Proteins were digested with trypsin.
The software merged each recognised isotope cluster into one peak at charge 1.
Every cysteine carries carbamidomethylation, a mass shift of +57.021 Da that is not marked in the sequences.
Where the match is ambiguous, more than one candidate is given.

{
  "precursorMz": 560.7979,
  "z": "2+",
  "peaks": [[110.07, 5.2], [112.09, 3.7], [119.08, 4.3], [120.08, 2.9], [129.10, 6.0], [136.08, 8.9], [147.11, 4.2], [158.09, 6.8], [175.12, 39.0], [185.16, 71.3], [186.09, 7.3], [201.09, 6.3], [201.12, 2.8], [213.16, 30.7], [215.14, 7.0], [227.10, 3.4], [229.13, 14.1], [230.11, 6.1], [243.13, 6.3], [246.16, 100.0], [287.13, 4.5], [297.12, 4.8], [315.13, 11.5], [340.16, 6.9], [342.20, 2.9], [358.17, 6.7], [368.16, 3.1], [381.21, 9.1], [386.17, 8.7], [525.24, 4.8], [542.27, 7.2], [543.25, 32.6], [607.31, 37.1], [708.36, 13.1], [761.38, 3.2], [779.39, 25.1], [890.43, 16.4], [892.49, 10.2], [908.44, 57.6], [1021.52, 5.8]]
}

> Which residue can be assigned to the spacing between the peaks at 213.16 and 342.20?
The interval measures 129.04 and matches glutamate (E), residue mass 129.04.

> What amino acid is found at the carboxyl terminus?
K, that is, lysine.

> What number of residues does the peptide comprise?
Residue count: 10.

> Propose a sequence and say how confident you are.
* VIEATPESFK 99%

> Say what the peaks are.
y(1) at 147.11, y(3) at 381.21, y(5) at 607.31, y(6) at 708.36, y(7) at 779.39, y(8) at 908.44, y(9) at 1021.52, b(2) at 213.16, b(3) at 342.20, y(1)-H2O at 129.10, y(7)-H2O at 761.38, y(8)-H2O at 890.43, a(2) at 185.16, internal-EA at 201.09, internal-IE-CO at 215.14, internal-PE at 227.10, internal-IE at 243.13, F immonium at 120.08

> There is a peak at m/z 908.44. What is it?
It is y(8) at m/z 908.44: the last 8 residues (EATPESFK), charge 1+.

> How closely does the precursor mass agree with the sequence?
The deviation from the calculated m/z of 560.7979 is +0.1 ppm.